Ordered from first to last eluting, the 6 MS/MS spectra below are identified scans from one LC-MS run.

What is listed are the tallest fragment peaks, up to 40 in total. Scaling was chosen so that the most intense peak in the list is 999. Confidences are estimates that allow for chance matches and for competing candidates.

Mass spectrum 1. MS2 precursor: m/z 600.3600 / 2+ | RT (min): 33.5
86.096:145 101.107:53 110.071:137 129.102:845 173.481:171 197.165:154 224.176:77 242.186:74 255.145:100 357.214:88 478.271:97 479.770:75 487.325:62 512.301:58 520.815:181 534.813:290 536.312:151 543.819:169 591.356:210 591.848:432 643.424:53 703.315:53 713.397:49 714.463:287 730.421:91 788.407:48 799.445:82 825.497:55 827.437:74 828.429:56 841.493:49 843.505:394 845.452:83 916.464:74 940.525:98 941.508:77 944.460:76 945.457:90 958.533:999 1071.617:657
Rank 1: KLDEARKNLL
P(correct): 99%
Calculated monoisotopic mass: 1198.7034 Da; Bond coverage: 9 of 9; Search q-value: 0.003; Organism: Homo sapiens; Residues whose order the peaks leave open: none
Fragment ions:
86.096 145 imm(L/I)
101.107 53 a1
110.071 137 none
129.102 845 none
173.481 171 none
197.165 154 none
224.176 77 b2-H2O
242.186 74 b2
255.145 100 none
357.214 88 b3
478.271 97 b8++
479.770 75 y8++
487.325 62 y4
512.301 58 none
520.815 181 none
534.813 290 b9++
536.312 151 y9++
543.819 169 none
591.356 210 prec-H2O++
591.848 432 prec-NH3++
643.424 53 y5
703.315 53 none
713.397 49 b6
714.463 287 y6
730.421 91 none
788.407 48 none
799.445 82 none
825.497 55 y7-H2O
827.437 74 none
828.429 56 none
841.493 49 b7
843.505 394 y7
845.452 83 none
916.464 74 none
940.525 98 y8-H2O
941.508 77 y8-NH3
944.460 76 none
945.457 90 none
958.533 999 y8
1071.617 657 y9

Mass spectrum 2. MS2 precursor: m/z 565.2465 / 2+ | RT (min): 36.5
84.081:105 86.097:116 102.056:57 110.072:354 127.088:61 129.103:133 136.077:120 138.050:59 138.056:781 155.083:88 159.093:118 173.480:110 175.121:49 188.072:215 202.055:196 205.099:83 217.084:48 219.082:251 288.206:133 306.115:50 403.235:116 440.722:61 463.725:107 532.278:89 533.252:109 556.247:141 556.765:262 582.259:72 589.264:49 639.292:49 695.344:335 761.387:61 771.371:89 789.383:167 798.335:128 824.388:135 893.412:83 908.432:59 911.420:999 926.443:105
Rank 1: AM(+15.99)SEYEDRL
P(correct): 99%
Calculated monoisotopic mass: 1128.4757 Da; Bond coverage: 6 of 8; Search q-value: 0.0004; Organism: Homo sapiens; Residues whose order the peaks leave open: A1-M2, R8-L9
Fragment ions:
84.081 105 none
86.097 116 imm(L/I)
102.056 57 imm(E)
110.072 354 none
127.088 61 none
129.103 133 none
136.077 120 imm(Y)
138.050 59 none
138.056 781 none
155.083 88 b2-CH4SO
159.093 118 none
173.480 110 none
175.121 49 none
188.072 215 none
202.055 196 none
205.099 83 none
217.084 48 SE internal
219.082 251 b2
288.206 133 y2
306.115 50 b3
403.235 116 y3
440.722 61 none
463.725 107 none
532.278 89 y4
533.252 109 prec-CH4SO++
556.247 141 prec-H2O++
556.765 262 none
582.259 72 none
589.264 49 none
639.292 49 none
695.344 335 y5
761.387 61 none
771.371 89 none
789.383 167 none
798.335 128 none
824.388 135 y6
893.412 83 y7-H2O
908.432 59 none
911.420 999 y7
926.443 105 none

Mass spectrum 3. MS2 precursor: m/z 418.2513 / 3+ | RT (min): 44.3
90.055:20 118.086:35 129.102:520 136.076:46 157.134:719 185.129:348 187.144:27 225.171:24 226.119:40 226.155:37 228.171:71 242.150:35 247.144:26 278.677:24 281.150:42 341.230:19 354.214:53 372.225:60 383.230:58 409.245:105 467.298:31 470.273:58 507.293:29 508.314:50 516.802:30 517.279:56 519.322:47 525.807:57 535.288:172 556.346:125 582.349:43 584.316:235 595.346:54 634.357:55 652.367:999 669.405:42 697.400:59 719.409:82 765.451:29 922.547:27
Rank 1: RIAENLPKQLA
P(correct): 99%
Calculated monoisotopic mass: 1251.7299 Da; Bond coverage: 7 of 10; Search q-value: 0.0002; Organism: Homo sapiens; Residues whose order the peaks leave open: R1-A3, P7-K8
Fragment ions:
90.055 20 y1
118.086 35 none
129.102 520 none
136.076 46 none
157.134 719 none
185.129 348 none
187.144 27 none
225.171 24 none
226.119 40 none
226.155 37 none
228.171 71 none
242.150 35 none
247.144 26 none
278.677 24 y5++
281.150 42 none
341.230 19 b3
354.214 53 none
372.225 60 none
383.230 58 none
409.245 105 none
467.298 31 none
470.273 58 b4
507.293 29 none
508.314 50 none
516.802 30 b9-H2O++
517.279 56 none
519.322 47 none
525.807 57 b9++
535.288 172 none
556.346 125 y5
582.349 43 b10++
584.316 235 b5
595.346 54 none
634.357 55 none
652.367 999 none
669.405 42 a6
697.400 59 b6
719.409 82 none
765.451 29 none
922.547 27 b8
Probable second peptide in the scan: ALGSVKYV (2+), giving y1 118.086, b2 185.129, b3 242.150, y2 281.150, y3 409.245, y4 508.314, y5 595.346, y6 652.367, b7 719.409, y7 765.451

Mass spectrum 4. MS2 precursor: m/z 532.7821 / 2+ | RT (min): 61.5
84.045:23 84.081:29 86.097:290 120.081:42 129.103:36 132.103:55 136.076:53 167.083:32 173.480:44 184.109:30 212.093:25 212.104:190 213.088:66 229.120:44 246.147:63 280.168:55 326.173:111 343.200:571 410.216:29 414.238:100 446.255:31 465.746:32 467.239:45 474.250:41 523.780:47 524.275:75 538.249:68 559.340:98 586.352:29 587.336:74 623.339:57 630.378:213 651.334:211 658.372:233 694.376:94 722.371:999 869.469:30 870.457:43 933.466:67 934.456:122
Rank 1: RM(+15.99)SFIAPNL
P(correct): 99%
Calculated monoisotopic mass: 1063.5485 Da; Bond coverage: 5 of 8; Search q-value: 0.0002; Organism: Homo sapiens; Residues whose order the peaks leave open: R1-F4
Fragment ions:
84.045 23 none
84.081 29 none
86.097 290 imm(L/I)
120.081 42 imm(F)
129.103 36 none
132.103 55 y1
136.076 53 none
167.083 32 none
173.480 44 none
184.109 30 PN-CO internal
212.093 25 none
212.104 190 PN internal
213.088 66 none
229.120 44 y2-NH3
246.147 63 y2
280.168 55 none
326.173 111 b5++
343.200 571 y3
410.216 29 b7++
414.238 100 y4
446.255 31 none
465.746 32 none
467.239 45 b8++
474.250 41 b4-CH4SO
523.780 47 prec-H2O++
524.275 75 prec-NH3++
538.249 68 b4
559.340 98 none
586.352 29 none
587.336 74 b5-CH4SO
623.339 57 a5
630.378 213 none
651.334 211 b5
658.372 233 b6-CH4SO
694.376 94 a6
722.371 999 b6
869.469 30 b8-CH4SO
870.457 43 none
933.466 67 b8
934.456 122 none

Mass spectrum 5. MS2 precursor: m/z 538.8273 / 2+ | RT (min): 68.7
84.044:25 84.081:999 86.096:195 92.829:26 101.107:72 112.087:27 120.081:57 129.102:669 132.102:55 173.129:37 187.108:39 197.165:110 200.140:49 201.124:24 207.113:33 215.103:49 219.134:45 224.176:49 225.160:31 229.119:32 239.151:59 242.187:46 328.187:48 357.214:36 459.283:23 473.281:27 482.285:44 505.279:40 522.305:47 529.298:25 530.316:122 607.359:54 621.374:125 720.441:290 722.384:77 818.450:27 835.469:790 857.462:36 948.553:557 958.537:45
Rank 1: KLDVVRSFL
P(correct): 98%
Calculated monoisotopic mass: 1075.6390 Da; Bond coverage: 6 of 8; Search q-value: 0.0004; Organism: Homo sapiens; Residues whose order the peaks leave open: R6-F8
Fragment ions:
84.044 25 none
84.081 999 imm(K-NH3)
86.096 195 imm(L/I)
92.829 26 none
101.107 72 a1
112.087 27 imm(R-NH3)
120.081 57 imm(F)
129.102 669 none
132.102 55 y1
173.129 37 none
187.108 39 DV-CO internal
197.165 110 none
200.140 49 none
201.124 24 LD-CO internal
207.113 33 none
215.103 49 DV internal
219.134 45 none
224.176 49 b2-H2O
225.160 31 b2-NH3
229.119 32 LD internal
239.151 59 none
242.187 46 b2
328.187 48 LDV internal
357.214 36 b3
459.283 23 none
473.281 27 b8++
482.285 44 none
505.279 40 y4-NH3
522.305 47 y4
529.298 25 none
530.316 122 prec-NH3++
607.359 54 none
621.374 125 y5
720.441 290 y6
722.384 77 none
818.450 27 y7-NH3
835.469 790 y7
857.462 36 none
948.553 557 y8
958.537 45 none

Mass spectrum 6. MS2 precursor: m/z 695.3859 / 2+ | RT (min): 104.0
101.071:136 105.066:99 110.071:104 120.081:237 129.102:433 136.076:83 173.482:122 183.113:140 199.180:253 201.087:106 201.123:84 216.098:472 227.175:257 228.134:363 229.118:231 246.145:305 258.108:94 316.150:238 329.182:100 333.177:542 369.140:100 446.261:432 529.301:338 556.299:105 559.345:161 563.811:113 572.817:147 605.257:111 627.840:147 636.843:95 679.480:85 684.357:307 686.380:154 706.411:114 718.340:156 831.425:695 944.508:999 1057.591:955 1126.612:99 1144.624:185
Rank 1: ILAEEQFILSQV
P(correct): 99%
Calculated monoisotopic mass: 1388.7551 Da; Bond coverage: 7 of 11; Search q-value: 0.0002; Organism: Homo sapiens; Residues whose order the peaks leave open: A3-E5, Q11-V12
Fragment ions:
101.071 136 imm(Q)
105.066 99 none
110.071 104 none
120.081 237 imm(F)
129.102 433 none
136.076 83 none
173.482 122 none
183.113 140 LS-H2O internal
199.180 253 a2
201.087 106 AE internal
201.123 84 LS internal
216.098 472 SQ internal
227.175 257 b2
228.134 363 y2-H2O
229.118 231 y2-NH3
246.145 305 y2
258.108 94 EQ internal
316.150 238 y3-NH3
329.182 100 LSQ internal
333.177 542 y3
369.140 100 none
446.261 432 y4
529.301 338 none
556.299 105 b5
559.345 161 y5
563.811 113 none
572.817 147 none
605.257 111 none
627.840 147 none
636.843 95 none
679.480 85 none
684.357 307 b6
686.380 154 prec-H2O++
706.411 114 y6
718.340 156 none
831.425 695 b7
944.508 999 b8
1057.591 955 b9
1126.612 99 b10-H2O
1144.624 185 b10

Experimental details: The sample comes from Homo sapiens. Conditions of this sample: run type: fraction series; strain: SK-N-MC expressing HLA-A*02:01; material: cells; health: Ewing sarcoma; treatment: interferon gamma; dose: 100 IU/mL; time: 24 h; extract: HLA class I peptides (bb7.2 immunoprecipitation); fraction: 6. The peptides were measured without protease digestion. The instrument in this experiment was Orbitrap Fusion; ions were fragmented by HCD.